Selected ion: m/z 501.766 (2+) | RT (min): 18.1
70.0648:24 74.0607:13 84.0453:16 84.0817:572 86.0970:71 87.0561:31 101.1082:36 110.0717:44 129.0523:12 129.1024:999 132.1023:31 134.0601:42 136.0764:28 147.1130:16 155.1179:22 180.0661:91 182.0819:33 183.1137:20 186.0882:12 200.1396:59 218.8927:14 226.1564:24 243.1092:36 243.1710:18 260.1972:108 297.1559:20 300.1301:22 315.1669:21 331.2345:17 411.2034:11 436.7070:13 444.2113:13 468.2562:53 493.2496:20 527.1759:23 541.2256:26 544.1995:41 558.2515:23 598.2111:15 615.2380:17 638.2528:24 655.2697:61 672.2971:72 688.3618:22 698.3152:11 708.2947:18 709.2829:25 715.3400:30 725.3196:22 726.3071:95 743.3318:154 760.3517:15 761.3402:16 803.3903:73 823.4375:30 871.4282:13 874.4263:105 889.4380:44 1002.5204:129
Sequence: KADENNAKL (very strong, 99%)
Modifications: none | Molecular formula: C41H71N13O16 | Calculated mass: 1001.5142 Da | Intensity explained: 52% | Bond coverage: 8 of 8 | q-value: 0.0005 | Organism: Homo sapiens | Observed mass: 1001.517 Da | Order not shown by the fragments: none
Assignments: 84.0453 (imm E-H2O), 84.0817 (imm K-NH3), 86.0970 (imm L/I), 87.0561 (imm N), 101.1082 (a1), 132.1023 (y1), 183.1137 (b2-NH3), 200.1396 (b2), 243.1710 (y2-NH3), 260.1972 (y2), 297.1559 (b3-H2O), 300.1301 (int. NNA), 315.1669 (b3), 331.2345 (y3), 444.2113 (b4), 493.2496 (precursor-NH3(2+)), 541.2256 (b5-NH3), 558.2515 (b5), 655.2697 (b6-NH3), 672.2971 (b6), 688.3618 (y6), 715.3400 (a7), 725.3196 (b7-H2O), 726.3071 (b7-NH3), 743.3318 (b7), 803.3903 (y7), 871.4282 (b8), 874.4263 (y8), 1002.5204 (precursor)

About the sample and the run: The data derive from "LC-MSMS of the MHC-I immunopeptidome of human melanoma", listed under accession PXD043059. The biological source of the sample is Homo sapiens. Recorded for this sample: extract: MHC class I immunoprecipitated peptides. Digestion: none; peptides measured without protease treatment. Which instrument? orbitrap.